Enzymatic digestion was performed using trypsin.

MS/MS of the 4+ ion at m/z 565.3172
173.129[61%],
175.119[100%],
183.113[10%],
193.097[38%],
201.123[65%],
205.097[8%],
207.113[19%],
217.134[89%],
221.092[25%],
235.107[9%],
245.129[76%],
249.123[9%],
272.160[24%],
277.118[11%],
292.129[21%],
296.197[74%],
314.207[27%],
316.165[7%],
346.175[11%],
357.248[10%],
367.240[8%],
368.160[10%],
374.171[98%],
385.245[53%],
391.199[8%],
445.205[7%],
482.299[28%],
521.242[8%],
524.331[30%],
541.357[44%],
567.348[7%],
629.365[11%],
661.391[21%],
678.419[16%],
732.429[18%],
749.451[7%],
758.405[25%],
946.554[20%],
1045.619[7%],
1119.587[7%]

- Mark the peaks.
    175.119 y1
  541.357 y4
  678.419 y5
  749.451 y6
  567.348 y10^2+
  201.123 b2
  314.207 b3
  385.245 b4
  482.299 b5
  629.365 b6
  758.405 b7
  524.331 y4-NH3
  661.391 y5-NH3
  732.429 y6-NH3
  946.554 y8-NH3
  1045.619 y9-NH3
  183.113 b2-H2O
  296.197 b3-H2O
  173.129 a2
  357.248 a4
  193.097 internal GY-CO
  205.097 internal FG
  207.113 internal YA-CO
  217.134 internal PF-CO
  221.092 internal GY
  235.107 internal YA
  245.129 internal PF
  249.123 internal FE-CO
  272.160 internal SLA
  277.118 internal FE
  292.129 internal GYA
  316.165 internal APF
  368.160 internal FGY
  374.171 internal PFE
  391.199 internal GYAV
  445.205 internal APFE
  521.242 internal PFEF

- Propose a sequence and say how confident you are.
  ISLAPFEFGYAVTLAHPIRR (prob. 99%)

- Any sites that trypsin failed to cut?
  Yes: after R19 (1 in all).

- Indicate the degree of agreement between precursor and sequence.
  Theoretical m/z = 565.3166, thus error = +1.1 ppm.

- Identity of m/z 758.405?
  m/z: 758.405 | Ion: b7 | Description: the first 7 residues (ISLAPFE), charge 1+

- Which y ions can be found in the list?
  y1, y4, y5, y6 and y10.